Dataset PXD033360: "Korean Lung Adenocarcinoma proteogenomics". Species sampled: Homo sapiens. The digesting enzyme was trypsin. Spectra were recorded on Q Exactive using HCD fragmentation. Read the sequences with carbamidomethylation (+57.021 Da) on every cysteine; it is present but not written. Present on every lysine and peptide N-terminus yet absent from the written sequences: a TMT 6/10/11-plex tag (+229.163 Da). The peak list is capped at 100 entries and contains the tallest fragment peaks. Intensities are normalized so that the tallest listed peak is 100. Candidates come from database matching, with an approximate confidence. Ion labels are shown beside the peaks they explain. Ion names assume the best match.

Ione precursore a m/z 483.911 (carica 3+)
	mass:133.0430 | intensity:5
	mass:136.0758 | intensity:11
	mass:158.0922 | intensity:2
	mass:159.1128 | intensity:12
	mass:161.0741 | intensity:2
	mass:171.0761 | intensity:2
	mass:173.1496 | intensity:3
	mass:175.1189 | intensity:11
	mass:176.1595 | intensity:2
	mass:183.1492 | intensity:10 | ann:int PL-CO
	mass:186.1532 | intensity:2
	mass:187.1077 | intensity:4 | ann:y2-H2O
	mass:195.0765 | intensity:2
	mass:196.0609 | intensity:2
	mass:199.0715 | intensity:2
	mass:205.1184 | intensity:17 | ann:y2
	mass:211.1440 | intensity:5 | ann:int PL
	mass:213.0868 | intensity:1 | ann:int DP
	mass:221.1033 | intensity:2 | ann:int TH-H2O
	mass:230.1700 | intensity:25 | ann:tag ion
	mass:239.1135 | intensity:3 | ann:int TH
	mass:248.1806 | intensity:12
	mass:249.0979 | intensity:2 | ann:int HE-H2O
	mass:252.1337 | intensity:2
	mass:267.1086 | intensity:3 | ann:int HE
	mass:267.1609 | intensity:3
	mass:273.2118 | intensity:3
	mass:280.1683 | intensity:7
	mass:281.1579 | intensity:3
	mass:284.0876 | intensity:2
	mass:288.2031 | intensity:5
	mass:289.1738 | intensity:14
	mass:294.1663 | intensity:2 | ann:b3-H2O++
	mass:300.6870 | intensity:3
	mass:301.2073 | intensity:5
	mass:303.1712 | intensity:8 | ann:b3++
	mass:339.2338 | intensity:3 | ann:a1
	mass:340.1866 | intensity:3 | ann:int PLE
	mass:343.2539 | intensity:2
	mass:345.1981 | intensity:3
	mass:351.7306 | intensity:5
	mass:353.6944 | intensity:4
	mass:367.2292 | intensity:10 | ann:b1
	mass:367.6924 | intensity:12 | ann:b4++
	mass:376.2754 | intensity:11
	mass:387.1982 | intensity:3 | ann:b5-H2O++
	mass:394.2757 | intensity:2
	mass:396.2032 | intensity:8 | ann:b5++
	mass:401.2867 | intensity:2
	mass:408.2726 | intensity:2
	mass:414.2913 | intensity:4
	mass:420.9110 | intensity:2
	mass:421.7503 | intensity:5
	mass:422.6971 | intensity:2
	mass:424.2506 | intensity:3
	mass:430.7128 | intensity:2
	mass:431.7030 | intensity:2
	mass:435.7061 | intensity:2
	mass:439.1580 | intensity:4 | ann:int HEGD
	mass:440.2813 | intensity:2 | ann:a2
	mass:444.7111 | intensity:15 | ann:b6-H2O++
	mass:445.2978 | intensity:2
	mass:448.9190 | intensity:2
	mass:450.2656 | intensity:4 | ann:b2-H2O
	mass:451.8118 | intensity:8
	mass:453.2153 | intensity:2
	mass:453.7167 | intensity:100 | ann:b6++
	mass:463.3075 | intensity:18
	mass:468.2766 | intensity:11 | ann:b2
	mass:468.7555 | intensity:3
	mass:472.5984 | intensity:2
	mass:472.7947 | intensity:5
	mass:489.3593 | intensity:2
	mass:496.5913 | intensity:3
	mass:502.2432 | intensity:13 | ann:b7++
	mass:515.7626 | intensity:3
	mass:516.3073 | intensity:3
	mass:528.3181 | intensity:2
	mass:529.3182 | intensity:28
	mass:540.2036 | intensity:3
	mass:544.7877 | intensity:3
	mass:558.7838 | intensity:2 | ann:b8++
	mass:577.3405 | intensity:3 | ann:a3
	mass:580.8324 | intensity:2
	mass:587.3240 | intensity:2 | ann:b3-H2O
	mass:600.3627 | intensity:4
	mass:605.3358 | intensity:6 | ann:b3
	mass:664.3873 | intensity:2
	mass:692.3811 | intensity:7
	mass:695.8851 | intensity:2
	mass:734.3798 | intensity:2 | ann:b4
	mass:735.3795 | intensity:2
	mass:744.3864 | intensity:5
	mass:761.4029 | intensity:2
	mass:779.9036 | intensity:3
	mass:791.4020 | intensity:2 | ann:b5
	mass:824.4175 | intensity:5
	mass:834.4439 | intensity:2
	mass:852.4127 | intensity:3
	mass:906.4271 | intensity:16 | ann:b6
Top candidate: HTHEGDPLESV (0.99)
PTMs: only the fixed ones
Theoretical neutral mass: 1448.7099 Da
Intensity explained: 51%
Source protein: Twinfilin-2 (TWF2, Q6IBS0)
Position in protein: 243-253
Precursor neutral mass: 1448.711 Da
Specificity: one end was not made by the enzyme
Residues the ladder does not order: S10-V11